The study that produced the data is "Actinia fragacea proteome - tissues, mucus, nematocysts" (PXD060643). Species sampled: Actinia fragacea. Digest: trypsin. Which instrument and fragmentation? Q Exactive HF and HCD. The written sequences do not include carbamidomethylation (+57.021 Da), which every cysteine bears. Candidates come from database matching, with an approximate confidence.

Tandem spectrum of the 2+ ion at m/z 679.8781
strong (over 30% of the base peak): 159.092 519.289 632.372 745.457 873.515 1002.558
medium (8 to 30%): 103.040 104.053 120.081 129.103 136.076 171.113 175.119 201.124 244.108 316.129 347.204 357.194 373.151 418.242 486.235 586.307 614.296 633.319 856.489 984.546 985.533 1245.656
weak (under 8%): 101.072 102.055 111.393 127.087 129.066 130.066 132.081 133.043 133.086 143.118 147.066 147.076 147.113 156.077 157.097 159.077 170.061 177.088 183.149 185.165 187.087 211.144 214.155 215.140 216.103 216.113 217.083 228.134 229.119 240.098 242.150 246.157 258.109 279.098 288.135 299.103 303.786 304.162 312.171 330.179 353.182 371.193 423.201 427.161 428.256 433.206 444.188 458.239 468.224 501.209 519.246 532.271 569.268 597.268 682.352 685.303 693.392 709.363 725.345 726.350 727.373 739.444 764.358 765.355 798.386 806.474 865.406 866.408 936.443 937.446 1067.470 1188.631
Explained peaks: y1+ = 175.119, y2+ = 246.157, y3+ = 347.204, y4+ = 418.242, y5+ = 519.289, y6+ = 632.372, y7+ = 745.457, y8+ = 873.515, y9+ = 1002.558, y10+ = 1188.631, y11+ = 1245.656, b2+ = 171.113, b3+ = 357.194, b4+ = 486.235, b5+ = 614.296, b6+ = 727.373, y3-NH3+ = 330.179, y8-NH3+ = 856.489, y8-H2O++ = 428.256, y9-H2O+ = 984.546, y9-NH3+ = 985.533, y10-NH3++ = 586.307, b4-H2O+ = 468.224, b5-NH3+ = 597.268, b6-H2O+ = 709.363, a2+ = 143.118, a4+ = 458.239, internal-QL-CO = 214.155, internal-LT = 215.140, internal-GW-CO = 216.113, internal-EQ-H2O = 240.098, internal-QL = 242.150, internal-GW = 244.108, internal-EQ = 258.109, internal-WE-CO = 288.135, internal-WE = 316.129, internal-EQL-H2O = 353.182, internal-EQL = 371.193, internal-GWE = 373.151, internal-WEQ = 444.188, internal-GWEQ = 501.209, imm(Q) = 101.072, imm(E) = 102.055, imm(W) = 159.092
Match: IGWEQLLTATAR (99%)
Formula: C61H99N17O18
Calculated mass: 1357.7354 Da
Matched intensity: 71%
Bonds covered: 11 of 11
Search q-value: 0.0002
Source protein: Alpha-actinin-1-like (LOC116297027, A0A6P8HXB0)
Order taken from the database: none
Likely also present: VAPLSEEELMATMTVEER [z=3] - y2+ = 304.162, y3+ = 433.206, y4+ = 532.271, y5+ = 633.319, y6+ = 764.358, y7+ = 865.406, y8+ = 936.443